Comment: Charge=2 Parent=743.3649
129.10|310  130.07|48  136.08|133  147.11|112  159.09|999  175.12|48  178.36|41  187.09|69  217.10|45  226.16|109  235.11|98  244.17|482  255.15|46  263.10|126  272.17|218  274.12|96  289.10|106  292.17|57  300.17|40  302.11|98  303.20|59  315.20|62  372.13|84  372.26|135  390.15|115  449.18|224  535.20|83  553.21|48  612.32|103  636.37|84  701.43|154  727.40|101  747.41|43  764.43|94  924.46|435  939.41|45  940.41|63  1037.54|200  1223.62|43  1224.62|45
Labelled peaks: 129.10 y1-H2O, 136.08 immonium Y, 147.11 y1, 159.09 immonium W, 226.16 y2-H2O, 235.11 a2, 244.17 y2, 263.10 b2, 272.17 internal WL-CO, 274.12 internal LC(cam), 289.10 internal C(cam)Q, 292.17 internal YK, 300.17 internal WL, 302.11 internal DW, 372.13 internal C(cam)QT-H2O, 372.26 y3, 390.15 internal C(cam)QT, 449.18 b3, 553.21 internal C(cam)QTY, 612.32 y9²⁺, 636.37 y5, 747.41 y6-NH3, 764.43 y6, 924.46 y7, 1037.54 y8, 1223.62 y9, 1224.62 y9 isotope
Best match: FDWLC(cam)QTYKPK, probability 99%
Modified residues: carbamidomethylation on C5; Formula: C70H100N16O18S; Theoretical neutral mass: 1484.7122 Da; Explained intensity: 84%; Bond coverage: 8 of 10; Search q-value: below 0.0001; Protein match: Obg-like ATPase 1 (YchF1, Q9SA73); Protein's organism: Arabidopsis thaliana; Stretches of unproven order: F1-D2, T7-Y8

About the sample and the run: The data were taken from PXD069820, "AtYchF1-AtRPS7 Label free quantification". Source organism: Arabidopsis thaliana. Conditions of this sample: material: whole seedlings; time: 11 days old. The protein sample was treated with trypsin for digestion. Fragment spectra were generated by HCD and measured on Orbitrap Fusion Lumos.